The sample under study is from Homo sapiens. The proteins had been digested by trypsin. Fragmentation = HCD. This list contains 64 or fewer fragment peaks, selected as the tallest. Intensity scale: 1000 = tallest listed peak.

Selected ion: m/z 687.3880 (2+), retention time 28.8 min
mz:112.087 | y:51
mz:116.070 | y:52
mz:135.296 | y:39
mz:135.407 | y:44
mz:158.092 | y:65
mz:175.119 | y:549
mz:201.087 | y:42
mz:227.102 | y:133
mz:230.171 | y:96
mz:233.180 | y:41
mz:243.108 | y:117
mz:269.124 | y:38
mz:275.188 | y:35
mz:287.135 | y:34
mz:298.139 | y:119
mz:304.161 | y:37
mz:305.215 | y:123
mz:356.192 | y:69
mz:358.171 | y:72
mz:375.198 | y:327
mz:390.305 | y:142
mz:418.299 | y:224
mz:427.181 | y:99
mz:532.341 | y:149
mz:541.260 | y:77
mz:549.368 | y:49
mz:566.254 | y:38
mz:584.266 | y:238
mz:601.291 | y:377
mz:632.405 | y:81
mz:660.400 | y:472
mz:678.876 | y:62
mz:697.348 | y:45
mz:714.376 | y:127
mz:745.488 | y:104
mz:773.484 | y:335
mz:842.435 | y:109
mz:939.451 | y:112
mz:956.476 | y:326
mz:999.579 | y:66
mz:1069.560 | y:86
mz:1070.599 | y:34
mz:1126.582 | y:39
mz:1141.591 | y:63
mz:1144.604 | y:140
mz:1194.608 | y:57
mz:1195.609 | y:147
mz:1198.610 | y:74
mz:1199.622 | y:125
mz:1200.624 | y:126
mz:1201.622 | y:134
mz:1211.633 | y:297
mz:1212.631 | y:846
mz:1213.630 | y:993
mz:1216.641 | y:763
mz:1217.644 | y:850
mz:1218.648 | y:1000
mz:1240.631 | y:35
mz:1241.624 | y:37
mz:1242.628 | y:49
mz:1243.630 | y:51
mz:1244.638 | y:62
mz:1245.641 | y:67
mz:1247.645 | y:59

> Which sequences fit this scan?
(tmtpro)-INQLPEAER
Confidence: firm
Other contenders: none

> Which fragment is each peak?
112.09 -> imm R-NH3, 158.09 -> y1-NH3, 175.12 -> y1, 287.14 -> y2-NH3, 298.14 -> internal-PEA, 304.16 -> y2, 305.22 -> tag ion, 356.19 -> internal-NQL, 358.17 -> y3-NH3, 375.20 -> y3, 390.31 -> a1, 418.30 -> b1, 427.18 -> internal-PEAE, 532.34 -> b2, 584.27 -> y5-NH3, 601.29 -> y5, 632.41 -> a3, 660.40 -> b3, 678.88 -> prec-NH3(2+), 697.35 -> y6-NH3, 714.38 -> y6, 745.49 -> a4, 773.48 -> b4, 842.44 -> y7, 939.45 -> y8-NH3, 956.48 -> y8, 999.58 -> b6

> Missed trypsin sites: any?
No, none.